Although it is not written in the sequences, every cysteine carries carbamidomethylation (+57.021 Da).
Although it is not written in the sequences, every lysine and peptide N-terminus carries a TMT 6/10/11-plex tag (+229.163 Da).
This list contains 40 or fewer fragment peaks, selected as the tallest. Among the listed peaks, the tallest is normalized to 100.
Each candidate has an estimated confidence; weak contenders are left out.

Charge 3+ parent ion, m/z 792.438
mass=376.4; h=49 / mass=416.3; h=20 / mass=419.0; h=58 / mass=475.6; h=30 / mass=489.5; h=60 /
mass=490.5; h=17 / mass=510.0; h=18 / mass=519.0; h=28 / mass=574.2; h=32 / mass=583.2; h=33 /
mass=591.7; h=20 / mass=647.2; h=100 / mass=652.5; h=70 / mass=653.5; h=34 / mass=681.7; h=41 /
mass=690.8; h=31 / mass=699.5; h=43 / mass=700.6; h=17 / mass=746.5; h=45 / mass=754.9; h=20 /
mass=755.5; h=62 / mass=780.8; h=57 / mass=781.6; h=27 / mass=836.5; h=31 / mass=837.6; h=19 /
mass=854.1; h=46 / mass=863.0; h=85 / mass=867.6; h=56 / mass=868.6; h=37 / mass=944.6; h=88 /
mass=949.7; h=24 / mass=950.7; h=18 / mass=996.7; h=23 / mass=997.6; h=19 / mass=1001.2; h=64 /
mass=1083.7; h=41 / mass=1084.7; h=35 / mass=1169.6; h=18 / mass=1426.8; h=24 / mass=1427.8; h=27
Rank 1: QVLEHLSQQSESQYLK, confident
Elemental formula: C99[13C]8H173N25[15N]2O33 | Theoretical neutral mass: 2374.2898 Da | Explained intensity: 58% | Bonds covered: 11 of 15 | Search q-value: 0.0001 | Protein: E3 ubiquitin-protein ligase HACE1 (HACE1, Q8IYU2) | Organism: Homo sapiens | Observed mass: 2374.292 Da | Order not fixed by the main ion series: Q1-E4, S12-Q13
Peak assignments: 647.2: b(9)++ | 652.5: y(3) | 489.5: y(2) | 419.0: b(5)++ | 867.6: y(5) | 376.4: y(1) | 699.5: b(4) | 1083.7: y(7) | 868.6: y(5) 13C | 1084.7: y(7) 13C | 653.5: y(3) 13C | 583.2: b(8)++ | 836.5: b(5) | 690.8: b(10)++ | 475.6: b(6)++ | 519.0: b(7)++ | 949.7: b(6) | 1426.8: y(10) | 996.7: y(6) | 754.9: b(11)++ | 837.6: b(5) 13C | 950.7: b(6) 13C | 510.0: b(7)-H2O++ | 700.6: b(4) 13C | 490.5: y(2) 13C

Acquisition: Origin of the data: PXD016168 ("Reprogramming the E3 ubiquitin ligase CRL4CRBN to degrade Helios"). This one is from Homo sapiens. Conditions of this sample: run type: fraction series; strain: Jurkat; material: cells; health: T-cell acute lymphoblastic leukemia cell line; time: 4 hours; tmt channels: vehicle (DMSO) x3, ALV1 1 µM, ALV2 1 µM; fraction: 19. For digestion, trypsin was used. Fragmentation was carried out by CID, with Orbitrap Fusion Lumos as the instrument. Fragment tolerance: 0.5 m/z.